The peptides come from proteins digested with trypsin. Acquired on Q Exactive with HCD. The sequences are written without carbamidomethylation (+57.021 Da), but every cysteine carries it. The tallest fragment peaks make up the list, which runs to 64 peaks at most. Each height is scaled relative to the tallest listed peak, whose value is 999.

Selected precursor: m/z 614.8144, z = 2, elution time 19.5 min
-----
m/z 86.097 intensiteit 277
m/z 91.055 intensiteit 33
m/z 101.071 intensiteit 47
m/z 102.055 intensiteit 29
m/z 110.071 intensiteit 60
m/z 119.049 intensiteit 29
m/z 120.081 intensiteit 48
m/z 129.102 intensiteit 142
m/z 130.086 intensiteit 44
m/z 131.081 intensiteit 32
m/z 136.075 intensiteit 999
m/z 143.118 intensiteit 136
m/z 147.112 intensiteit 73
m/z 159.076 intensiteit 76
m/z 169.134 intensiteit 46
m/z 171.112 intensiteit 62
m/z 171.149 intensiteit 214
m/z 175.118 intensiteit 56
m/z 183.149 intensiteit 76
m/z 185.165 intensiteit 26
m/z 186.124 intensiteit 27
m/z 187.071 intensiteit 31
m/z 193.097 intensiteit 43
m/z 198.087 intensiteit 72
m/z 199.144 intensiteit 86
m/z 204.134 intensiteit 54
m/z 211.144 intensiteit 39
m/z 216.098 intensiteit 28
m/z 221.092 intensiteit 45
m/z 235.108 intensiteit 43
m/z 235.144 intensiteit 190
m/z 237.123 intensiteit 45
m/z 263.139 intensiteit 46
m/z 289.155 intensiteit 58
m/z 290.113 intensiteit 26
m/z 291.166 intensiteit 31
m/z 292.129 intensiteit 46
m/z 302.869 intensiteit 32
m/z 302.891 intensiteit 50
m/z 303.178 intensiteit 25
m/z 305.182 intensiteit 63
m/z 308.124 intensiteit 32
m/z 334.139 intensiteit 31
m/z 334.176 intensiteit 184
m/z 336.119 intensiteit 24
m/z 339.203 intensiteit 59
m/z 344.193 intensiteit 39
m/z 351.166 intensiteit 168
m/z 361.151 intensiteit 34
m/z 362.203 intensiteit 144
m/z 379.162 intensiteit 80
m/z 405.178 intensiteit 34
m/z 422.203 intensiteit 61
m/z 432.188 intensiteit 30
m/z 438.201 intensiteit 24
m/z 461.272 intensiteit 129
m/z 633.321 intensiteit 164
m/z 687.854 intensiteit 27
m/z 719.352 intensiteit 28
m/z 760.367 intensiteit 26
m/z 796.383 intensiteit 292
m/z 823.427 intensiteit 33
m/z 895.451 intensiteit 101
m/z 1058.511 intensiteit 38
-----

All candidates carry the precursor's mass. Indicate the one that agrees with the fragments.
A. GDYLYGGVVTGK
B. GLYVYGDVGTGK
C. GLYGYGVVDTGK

Answer: B

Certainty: 0.99
Annotation: 147.11 [y1 +K], 204.13 [y2 +G], 305.18 [y3 +T], 362.20 [y4 +G], 461.27 [y5 +V], 633.32 [y7 +GD], 796.38 [y8 +Y], 895.45 [y9 +V], 1058.51 [y10 +Y], 171.11 [b2 +GL], 334.18 [b3 +Y], 129.10 [y1-H2O], 130.09 [y1-NH3], 186.12 [y2-H2O], 344.19 [y4-H2O], 143.12 [a2], 131.08 [int GT-CO], 159.08 [int GT], 193.10 [int YG-CO], 198.09 [int GTG-H2O], 216.10 [int GTG], 221.09 [int YG], 235.14 [int YV-CO], 263.14 [int YV], 336.12 [int YGD], 86.10 [imm(L/I)], 136.08 [imm(Y)]